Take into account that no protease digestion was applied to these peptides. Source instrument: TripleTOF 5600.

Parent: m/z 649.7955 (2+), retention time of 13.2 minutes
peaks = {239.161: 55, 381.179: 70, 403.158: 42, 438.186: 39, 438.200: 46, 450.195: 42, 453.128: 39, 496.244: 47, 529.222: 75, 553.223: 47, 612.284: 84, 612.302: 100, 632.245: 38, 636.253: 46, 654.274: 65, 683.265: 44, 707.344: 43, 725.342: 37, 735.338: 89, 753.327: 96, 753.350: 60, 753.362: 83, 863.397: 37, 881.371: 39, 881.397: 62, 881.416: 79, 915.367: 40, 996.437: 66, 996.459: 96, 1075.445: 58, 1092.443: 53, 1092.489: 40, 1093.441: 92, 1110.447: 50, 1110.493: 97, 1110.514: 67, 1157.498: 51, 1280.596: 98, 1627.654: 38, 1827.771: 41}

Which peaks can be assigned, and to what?
438.200: b5
553.223: b6 +D
654.274: b7 +T
753.350: b8 +V
881.397: b9 +Q
996.437: b10 +D
1110.447: b11 +N
529.222: y5-NH3
636.253: b7-H2O
735.338: b8-H2O
863.397: b9-H2O
1092.443: b11-H2O
1093.441: b11-NH3
725.342: a8
381.179: int PGPE

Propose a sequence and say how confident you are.
GPGPEDTVQDNLG [near certain]

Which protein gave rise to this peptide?
Lymphocyte-specific protein 1 (LSP1, P33241), residues 144 to 156.

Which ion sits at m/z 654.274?
m/z: 654.274 | Ion: b7 | Description: the first 7 residues (GPGPEDT), charge 1+